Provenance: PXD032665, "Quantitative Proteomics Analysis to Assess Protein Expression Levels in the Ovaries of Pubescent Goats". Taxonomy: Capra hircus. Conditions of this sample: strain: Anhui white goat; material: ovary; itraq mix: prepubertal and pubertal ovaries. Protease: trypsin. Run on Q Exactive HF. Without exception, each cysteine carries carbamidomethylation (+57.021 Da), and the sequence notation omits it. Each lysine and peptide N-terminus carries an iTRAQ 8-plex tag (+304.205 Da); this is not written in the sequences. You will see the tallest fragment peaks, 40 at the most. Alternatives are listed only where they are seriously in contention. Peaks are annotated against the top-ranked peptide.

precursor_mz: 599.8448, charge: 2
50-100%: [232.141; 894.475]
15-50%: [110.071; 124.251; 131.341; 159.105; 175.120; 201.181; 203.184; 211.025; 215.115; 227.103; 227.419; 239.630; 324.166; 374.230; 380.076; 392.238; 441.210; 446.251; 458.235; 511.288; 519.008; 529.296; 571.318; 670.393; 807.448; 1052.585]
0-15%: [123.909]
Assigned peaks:
175.120,y1+
232.141,y2+
458.235,y4+
571.318,y5+
670.393,y6+
807.448,y7+
392.238,b1+
529.296,b2+
215.115,y2-NH3+
441.210,y4-NH3+
511.288,b2-H2O+
227.103,internal PE
110.071,imm(H)
Proposed peptide: SHVLPEGR [99%]
Modified residues: only the fixed ones
Monoisotopic mass: 1197.6773 Da
Precursor mass error: -1.9 ppm
Matched intensity: 51%
Cleavages seen: 6 of 7
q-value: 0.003
Protein's organism: Capra hircus